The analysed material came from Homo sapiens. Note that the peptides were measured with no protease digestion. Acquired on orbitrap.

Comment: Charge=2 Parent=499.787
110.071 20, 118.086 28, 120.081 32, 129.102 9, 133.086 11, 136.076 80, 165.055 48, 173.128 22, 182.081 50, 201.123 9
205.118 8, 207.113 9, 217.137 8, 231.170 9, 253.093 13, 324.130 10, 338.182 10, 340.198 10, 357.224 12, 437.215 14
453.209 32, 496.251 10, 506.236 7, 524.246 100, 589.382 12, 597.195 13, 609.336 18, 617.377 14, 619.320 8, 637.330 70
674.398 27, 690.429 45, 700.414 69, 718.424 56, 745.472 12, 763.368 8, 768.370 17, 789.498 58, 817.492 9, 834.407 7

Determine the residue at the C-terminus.
Tyrosine, i.e. Y.

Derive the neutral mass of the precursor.
Applying (m/z − 1.00728) × 2 yields 997.559 Da.

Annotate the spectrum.
immonium Y 136.076, b6-H2O 700.414, a7 789.498, b6 718.424, y1 182.081, a6 690.429, immonium F 120.081, a2 173.128, b5 617.377, a5 589.382, b3 357.224, b3-NH3 340.198, b2 201.123, b7 817.492

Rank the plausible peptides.
LSRLFTVY 0.99
Probable second peptide in the scan: SLHDAIMIV, charge 2, m/z 499.77; its peaks: y1 118.086, y2 231.170, b3 338.182, b4 453.209, b5 524.246, b6 637.330, b7 768.370